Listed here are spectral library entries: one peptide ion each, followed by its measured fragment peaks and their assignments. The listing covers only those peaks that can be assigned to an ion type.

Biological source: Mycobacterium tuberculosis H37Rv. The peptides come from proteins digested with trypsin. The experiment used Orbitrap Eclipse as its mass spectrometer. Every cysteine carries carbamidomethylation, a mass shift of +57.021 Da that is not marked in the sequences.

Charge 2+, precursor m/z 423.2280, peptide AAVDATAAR
1) [112.087, 4.41%] = R-NH3 immonium
2) [115.087, 18.57%] = a2
3) [143.081, 16.28%] = b2
4) [158.092, 9.58%] = y1-NH3
5) [175.119, 31.81%] = y1
6) [187.107, 7.53%] = int VD-CO
7) [215.104, 10.71%] = int VD
8) [229.130, 4.43%] = y2-NH3
9) [246.157, 10.00%] = y2
10) [286.141, 4.53%] = int AVD
11) [300.167, 5.81%] = y3-NH3
12) [317.193, 7.64%] = y3
13) [357.184, 6.62%] = b4
14) [418.243, 26.17%] = y4
15) [471.269, 5.18%] = y5-H2O
16) [489.275, 55.27%] = y5
17) [586.297, 9.11%] = y6-H2O
18) [604.306, 100.00%] = y6
19) [703.375, 43.85%] = y7
Probability correct: 0.99